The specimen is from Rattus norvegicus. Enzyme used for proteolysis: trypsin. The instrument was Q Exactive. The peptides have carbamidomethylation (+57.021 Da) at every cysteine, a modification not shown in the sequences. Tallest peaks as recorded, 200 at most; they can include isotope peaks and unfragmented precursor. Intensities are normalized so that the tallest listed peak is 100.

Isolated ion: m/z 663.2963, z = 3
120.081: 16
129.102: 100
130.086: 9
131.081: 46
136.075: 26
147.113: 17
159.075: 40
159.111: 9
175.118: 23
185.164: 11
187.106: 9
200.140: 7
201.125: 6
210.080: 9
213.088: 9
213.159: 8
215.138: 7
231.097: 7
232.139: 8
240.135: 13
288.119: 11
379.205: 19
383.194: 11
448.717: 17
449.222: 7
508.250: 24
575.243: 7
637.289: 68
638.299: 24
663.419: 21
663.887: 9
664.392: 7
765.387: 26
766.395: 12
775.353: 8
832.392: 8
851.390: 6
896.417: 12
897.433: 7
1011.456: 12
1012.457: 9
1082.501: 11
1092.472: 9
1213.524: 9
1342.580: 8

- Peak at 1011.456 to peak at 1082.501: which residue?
  Taking the difference yields 71.045, in agreement with alanine (A), residue mass 71.037.

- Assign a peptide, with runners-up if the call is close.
  SAETEKEMAN[+0.9840]MKEEFGR (prob. 99%)

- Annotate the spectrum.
  imm(F) = 120.081, a2 = 131.081, b2 = 159.075, y1 = 175.118, ET-H2O internal = 213.088, ET internal = 231.097, y2 = 232.139, b3 = 288.119, y3 = 379.205, y6(2+) = 383.194, y7(2+) = 448.717, y7(2+) M+1 = 449.222, y4 = 508.250, y5 = 637.289, y6 = 765.387, y6 M+1 = 766.395, b7 = 775.353, y7 = 896.417, y8 = 1011.456, y8 M+1 = 1012.457, y9 = 1082.501, b10 = 1092.472, y10 = 1213.524, y11 = 1342.580

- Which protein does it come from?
  Myosin-6 (Myh6, P02563), residues 843 to 859 (not unique: other genes encoding it, 3).

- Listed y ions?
  y1, y2, y3, y4, y5, y6, y7, y8, y9, y10 and y11.

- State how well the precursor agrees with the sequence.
  theoretical_mz=663.2960; error=+0.4 ppm.